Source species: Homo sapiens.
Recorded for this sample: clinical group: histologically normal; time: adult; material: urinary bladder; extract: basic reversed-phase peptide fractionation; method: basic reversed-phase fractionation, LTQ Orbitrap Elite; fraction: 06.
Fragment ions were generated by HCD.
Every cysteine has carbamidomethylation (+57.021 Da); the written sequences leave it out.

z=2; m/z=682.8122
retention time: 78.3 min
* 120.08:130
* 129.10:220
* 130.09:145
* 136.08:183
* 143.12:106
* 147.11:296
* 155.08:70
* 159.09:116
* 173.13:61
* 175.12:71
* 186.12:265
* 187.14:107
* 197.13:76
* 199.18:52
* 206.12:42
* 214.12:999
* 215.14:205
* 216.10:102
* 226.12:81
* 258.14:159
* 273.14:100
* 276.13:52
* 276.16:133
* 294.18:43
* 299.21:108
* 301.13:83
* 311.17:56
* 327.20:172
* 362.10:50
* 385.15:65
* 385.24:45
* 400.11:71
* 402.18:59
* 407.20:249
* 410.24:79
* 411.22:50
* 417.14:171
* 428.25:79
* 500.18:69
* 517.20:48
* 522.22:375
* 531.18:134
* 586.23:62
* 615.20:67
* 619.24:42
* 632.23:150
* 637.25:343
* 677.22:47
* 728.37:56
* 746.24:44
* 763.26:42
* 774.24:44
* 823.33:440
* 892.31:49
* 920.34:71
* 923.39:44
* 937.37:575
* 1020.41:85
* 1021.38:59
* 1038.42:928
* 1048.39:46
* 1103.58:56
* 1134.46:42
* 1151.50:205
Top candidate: [+43.0058]-GIITNWDDMEK
Confidence in the match: 99%
Next best: none found
Modifications: carbamylation on the N-terminus; Precursor mass error: +1.5 ppm; Intensity explained: 79%; Backbone bonds with an ion: 9 of 10; Measured neutral mass: 1363.610 Da
Ions assigned:
y1-H2O 129.10
y1-NH3 130.09
y1 147.11
imm(W) 159.09
a2 186.12
internal IT-CO 187.14
internal IT-H2O 197.13
b2 214.12
internal IT 215.14
internal TN 216.10
y2-H2O 258.14
internal NW-CO 273.14
y2 276.16
a3 299.21
internal NW 301.13
b3 327.20
internal DDM 362.10
internal TNW 402.18
y3 407.20
b4-H2O 410.24
internal WDD 417.14
b4 428.25
internal TNWD 517.20
y4 522.22
internal NWDD 531.18
y5-H2O 619.24
y5 637.25
b6 728.37
y6 823.33
y7-NH3 920.34
y7 937.37
y8-H2O 1020.41
y8-NH3 1021.38
y8 1038.42
y9 1151.50